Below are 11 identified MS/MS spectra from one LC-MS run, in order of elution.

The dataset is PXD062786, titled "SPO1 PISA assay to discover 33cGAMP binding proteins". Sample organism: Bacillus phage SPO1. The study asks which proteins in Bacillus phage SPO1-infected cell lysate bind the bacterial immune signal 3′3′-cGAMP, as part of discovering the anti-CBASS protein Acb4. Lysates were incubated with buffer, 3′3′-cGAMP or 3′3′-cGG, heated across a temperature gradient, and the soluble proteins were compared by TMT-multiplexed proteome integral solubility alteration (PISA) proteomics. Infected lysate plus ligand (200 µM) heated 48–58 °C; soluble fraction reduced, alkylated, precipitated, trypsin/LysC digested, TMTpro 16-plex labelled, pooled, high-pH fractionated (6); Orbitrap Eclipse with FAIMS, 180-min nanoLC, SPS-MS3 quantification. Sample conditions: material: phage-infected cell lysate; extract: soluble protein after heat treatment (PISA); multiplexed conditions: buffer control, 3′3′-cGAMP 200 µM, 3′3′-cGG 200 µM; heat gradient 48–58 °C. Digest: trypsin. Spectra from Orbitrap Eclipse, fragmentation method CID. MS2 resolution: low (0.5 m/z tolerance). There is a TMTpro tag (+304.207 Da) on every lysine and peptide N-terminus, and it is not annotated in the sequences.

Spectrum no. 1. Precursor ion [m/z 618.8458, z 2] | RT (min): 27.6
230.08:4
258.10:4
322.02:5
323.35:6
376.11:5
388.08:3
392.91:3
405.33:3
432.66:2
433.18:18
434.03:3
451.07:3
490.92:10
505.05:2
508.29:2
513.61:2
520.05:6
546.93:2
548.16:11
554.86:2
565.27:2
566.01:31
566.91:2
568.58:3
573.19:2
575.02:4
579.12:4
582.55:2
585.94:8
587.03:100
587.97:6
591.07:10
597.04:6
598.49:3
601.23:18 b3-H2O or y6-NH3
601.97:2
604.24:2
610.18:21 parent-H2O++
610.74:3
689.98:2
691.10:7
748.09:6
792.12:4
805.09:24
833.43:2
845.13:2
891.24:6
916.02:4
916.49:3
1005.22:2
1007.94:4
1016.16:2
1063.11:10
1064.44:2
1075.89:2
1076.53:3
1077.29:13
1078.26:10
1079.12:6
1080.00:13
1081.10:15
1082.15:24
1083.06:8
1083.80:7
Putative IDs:
  SVQTAVGDR [fairly high]
Modified residues: only the fixed ones; Intensity explained: 8%; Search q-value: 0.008; Residues the ladder does not order: S1-R9

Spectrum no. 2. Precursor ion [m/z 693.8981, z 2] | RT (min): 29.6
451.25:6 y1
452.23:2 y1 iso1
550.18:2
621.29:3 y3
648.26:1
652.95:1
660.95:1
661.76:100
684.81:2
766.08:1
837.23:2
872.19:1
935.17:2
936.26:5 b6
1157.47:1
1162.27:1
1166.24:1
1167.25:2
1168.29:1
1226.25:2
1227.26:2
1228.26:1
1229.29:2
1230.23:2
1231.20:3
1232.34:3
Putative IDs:
  M(ox)GQEAVK [fairly high]
Modified residues: oxidation on M1; Intensity explained: 10%; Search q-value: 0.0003; Residues the ladder does not order: M1-E4, A5-V6

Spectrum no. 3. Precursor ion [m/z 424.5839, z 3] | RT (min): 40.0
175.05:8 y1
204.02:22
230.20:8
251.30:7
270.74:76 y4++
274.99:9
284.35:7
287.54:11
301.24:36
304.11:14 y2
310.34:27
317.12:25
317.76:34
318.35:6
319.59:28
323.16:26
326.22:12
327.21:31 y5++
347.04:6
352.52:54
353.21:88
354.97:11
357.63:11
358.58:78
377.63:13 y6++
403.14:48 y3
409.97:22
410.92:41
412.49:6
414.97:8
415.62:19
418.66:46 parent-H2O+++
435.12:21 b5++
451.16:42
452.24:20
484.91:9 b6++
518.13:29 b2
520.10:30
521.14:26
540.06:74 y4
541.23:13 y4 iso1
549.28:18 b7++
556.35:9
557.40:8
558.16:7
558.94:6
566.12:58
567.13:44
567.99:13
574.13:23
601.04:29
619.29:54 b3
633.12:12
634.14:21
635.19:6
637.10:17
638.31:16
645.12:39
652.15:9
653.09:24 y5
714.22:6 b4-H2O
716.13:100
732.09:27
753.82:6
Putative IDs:
  NVTIHVER [high]
Modified residues: only the fixed ones; Intensity explained: 29%; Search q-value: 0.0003; Residues the ladder does not order: N1-V2

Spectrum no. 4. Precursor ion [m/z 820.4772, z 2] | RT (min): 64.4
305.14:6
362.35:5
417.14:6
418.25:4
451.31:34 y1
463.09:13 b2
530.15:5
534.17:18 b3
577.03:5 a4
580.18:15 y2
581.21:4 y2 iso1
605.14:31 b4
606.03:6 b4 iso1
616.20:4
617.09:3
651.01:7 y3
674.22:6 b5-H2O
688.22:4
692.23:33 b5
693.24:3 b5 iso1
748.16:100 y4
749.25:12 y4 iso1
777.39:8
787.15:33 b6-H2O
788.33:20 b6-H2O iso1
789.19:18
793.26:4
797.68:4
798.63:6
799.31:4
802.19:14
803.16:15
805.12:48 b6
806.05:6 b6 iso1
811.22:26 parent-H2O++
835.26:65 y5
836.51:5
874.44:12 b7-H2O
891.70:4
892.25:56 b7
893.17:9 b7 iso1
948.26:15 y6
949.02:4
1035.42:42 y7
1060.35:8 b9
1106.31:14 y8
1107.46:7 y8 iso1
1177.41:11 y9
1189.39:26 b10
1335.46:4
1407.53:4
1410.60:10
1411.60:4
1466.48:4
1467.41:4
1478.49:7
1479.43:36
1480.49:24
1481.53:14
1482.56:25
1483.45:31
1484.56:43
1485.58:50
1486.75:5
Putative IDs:
  GTAASISPAEK [high]
Modified residues: only the fixed ones; Intensity explained: 64%; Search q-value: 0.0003; Residues the ladder does not order: G1-T2

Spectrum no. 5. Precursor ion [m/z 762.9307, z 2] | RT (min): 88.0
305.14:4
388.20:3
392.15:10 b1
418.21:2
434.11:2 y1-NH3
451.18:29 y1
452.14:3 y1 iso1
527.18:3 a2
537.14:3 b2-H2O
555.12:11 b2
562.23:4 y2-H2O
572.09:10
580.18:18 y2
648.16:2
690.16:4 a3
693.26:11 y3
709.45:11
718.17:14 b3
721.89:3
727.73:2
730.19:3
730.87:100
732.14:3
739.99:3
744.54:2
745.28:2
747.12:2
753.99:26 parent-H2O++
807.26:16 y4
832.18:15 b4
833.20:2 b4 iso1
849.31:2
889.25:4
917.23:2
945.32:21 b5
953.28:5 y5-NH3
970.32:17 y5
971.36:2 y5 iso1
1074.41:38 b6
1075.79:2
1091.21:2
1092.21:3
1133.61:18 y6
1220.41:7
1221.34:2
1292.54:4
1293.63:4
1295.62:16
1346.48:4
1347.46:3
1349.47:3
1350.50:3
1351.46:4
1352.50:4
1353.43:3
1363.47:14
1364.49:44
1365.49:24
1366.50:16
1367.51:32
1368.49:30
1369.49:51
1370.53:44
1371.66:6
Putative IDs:
  SYYNLEK [high]
Modified residues: only the fixed ones; Intensity explained: 36%; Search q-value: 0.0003; Residues the ladder does not order: none

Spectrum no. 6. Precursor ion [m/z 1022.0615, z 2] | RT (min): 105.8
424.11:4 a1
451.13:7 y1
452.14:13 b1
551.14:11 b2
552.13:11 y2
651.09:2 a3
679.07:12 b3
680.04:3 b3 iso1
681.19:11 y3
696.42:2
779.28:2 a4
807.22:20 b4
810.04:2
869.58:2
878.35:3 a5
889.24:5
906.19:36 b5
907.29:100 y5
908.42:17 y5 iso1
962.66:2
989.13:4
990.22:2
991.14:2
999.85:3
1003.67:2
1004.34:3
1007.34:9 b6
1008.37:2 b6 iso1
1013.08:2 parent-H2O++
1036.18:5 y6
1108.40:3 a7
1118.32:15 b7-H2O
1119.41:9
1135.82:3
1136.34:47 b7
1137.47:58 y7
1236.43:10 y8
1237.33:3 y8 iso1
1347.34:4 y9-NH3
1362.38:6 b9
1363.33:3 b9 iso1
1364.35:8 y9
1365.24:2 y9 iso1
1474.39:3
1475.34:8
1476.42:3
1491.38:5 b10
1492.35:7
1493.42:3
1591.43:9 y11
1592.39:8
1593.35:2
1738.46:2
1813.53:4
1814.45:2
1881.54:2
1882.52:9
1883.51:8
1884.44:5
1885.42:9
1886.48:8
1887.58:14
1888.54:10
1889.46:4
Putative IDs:
  FVQQVTEPEETK [high]
Modified residues: only the fixed ones; Intensity explained: 75%; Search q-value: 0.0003; Residues the ladder does not order: P8-E9

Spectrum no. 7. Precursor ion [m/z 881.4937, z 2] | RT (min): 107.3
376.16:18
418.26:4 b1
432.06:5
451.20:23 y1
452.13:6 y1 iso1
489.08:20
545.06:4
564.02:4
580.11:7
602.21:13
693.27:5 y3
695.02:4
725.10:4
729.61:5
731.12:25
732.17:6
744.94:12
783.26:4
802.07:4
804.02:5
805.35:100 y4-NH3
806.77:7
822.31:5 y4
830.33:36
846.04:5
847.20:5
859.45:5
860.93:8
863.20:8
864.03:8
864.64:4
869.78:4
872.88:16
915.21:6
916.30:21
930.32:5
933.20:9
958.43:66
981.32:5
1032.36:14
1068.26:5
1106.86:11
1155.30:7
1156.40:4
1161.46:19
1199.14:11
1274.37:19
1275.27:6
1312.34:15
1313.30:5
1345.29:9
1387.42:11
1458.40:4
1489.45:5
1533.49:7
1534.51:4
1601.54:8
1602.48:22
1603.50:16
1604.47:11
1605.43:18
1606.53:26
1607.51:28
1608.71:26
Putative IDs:
  LNYSSAEELK [high]
Modified residues: only the fixed ones; Intensity explained: 18%; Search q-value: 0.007; Residues the ladder does not order: N2-A6, E8-L9

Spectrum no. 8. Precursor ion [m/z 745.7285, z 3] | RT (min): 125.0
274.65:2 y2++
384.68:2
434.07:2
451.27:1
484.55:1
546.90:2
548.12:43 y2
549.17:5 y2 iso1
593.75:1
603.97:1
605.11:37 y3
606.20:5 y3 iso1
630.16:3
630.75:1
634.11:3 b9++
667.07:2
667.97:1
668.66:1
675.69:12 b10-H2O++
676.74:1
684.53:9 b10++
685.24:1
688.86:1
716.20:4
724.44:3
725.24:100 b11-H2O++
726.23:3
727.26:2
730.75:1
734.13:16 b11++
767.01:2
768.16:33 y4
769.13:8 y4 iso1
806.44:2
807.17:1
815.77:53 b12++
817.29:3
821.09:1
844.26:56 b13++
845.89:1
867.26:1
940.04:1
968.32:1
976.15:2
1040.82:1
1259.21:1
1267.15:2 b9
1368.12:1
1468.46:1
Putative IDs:
  SFQGGEDELTVYGPK [high]
Modified residues: only the fixed ones; Intensity explained: 88%; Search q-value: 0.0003; Residues the ladder does not order: S1-L9, P14-K15

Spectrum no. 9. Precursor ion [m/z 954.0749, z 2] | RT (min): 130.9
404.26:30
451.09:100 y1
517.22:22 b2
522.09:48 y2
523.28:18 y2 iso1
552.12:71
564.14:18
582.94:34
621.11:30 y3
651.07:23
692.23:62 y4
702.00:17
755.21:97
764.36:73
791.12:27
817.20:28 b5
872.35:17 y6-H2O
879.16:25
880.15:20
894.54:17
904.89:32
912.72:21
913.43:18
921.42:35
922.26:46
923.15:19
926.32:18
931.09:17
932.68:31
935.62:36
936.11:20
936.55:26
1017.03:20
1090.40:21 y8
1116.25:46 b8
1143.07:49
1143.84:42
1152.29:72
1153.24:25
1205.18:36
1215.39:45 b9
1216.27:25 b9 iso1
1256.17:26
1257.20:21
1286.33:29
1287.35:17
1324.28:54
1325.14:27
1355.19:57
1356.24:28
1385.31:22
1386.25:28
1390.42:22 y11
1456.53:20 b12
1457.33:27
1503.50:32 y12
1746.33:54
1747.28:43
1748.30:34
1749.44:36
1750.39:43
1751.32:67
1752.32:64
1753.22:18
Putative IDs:
  VIGQDEAVVAVAK [high]
Modified residues: only the fixed ones; Intensity explained: 24%; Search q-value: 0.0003; Residues the ladder does not order: G3-D5, E6-V8

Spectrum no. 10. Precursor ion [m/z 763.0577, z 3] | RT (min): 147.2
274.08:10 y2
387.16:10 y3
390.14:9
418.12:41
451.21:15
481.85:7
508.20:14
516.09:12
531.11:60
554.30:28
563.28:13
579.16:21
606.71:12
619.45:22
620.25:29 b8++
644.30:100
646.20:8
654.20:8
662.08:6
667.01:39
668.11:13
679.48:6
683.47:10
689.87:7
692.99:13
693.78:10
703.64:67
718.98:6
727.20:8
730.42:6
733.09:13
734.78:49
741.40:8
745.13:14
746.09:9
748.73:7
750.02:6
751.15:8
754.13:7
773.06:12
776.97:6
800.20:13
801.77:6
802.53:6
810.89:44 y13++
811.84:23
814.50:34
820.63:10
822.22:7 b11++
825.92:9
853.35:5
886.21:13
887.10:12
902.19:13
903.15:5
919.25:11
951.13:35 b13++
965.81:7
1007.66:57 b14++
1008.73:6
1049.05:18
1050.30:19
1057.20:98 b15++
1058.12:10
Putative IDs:
  SQM(ox)PPTYLFEQEELVR [fairly high]
Modified residues: oxidation on M3; Intensity explained: 24%; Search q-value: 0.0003; Residues the ladder does not order: S1-M3, P4-L8, F9-Q11

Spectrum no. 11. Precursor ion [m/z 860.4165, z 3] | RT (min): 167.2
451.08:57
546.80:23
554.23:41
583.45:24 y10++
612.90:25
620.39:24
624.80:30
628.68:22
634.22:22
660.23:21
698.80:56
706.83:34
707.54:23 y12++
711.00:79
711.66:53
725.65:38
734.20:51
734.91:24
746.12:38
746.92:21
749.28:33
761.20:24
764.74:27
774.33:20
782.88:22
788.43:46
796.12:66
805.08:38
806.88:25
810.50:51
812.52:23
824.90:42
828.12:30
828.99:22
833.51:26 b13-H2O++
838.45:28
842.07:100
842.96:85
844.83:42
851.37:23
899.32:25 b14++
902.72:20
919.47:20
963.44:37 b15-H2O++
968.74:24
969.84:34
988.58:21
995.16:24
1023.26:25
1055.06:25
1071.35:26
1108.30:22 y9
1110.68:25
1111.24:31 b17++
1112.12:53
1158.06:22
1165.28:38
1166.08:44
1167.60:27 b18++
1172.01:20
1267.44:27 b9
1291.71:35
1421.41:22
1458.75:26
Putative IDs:
  NGESDYPVTFGPDIM(ox)NYLAR [fairly high]
Modified residues: oxidation on M15; Intensity explained: 11%; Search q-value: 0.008; Residues the ladder does not order: N1-V8, P12-I14, M15-Y17, A19-R20